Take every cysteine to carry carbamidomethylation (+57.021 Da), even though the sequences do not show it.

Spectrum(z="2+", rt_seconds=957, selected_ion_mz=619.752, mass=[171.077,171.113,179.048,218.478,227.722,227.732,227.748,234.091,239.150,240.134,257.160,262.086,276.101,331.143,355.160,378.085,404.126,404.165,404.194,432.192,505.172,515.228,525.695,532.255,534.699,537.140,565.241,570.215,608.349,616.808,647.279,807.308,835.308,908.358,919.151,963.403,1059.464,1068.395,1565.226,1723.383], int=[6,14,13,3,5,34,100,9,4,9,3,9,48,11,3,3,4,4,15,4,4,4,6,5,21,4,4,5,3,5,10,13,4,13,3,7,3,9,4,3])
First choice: VCTADEDGESR, very low / VCATDEDGESR, very low
Precursor neutral mass: 1237.489 Da
Fragment annotation (top candidate): 404.19 -> a4; 807.31 -> y7; 570.22 -> y10²⁺; 404.17 -> y7²⁺; 432.19 -> b4

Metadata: Proteins were subjected to digestion with trypsin. The technique used to fragment the peptides was HCD.